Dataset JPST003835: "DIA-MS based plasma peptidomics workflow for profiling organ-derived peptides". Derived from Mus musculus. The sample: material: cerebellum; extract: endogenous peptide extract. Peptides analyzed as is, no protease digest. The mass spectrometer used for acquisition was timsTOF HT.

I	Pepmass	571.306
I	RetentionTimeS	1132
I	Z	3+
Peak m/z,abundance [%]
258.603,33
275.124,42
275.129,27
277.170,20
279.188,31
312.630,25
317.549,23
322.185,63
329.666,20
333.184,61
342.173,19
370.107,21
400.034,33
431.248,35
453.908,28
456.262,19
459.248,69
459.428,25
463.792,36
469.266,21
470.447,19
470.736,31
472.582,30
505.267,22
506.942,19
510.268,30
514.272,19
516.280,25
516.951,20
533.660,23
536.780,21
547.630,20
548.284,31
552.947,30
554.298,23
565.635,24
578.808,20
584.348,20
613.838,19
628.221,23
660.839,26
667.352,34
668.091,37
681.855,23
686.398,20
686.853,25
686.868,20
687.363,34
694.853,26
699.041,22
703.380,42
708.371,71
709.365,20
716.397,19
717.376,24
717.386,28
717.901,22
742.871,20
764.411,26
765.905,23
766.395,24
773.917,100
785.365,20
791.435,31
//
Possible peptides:
#1 AIHHPHDLARPSTLF, highly likely
PTMs: none
Cleavages seen: 7 of 14
Protein match: Autism susceptibility gene 2 protein homolog (Auts2, A0A087WPF7)
Position in protein: 697-711
Protein's organism: Mus musculus
Order not shown by the fragments: I2-H3, H6-L8, A9-T13
Fragment matches: 791.435 y7, 578.808 y10 2+ +HDL, 547.630 y14 3+, 322.185 b3 +AIH, 459.248 b4 +H, 717.376 b13 2+, 773.917 b14 2+ +L, 703.380 y6-NH3, 686.853 y12-H2O 2+, 687.363 y12-NH3 2+, 708.371 b13-H2O 2+, 431.248 a4, 565.635 precursor-NH3 3+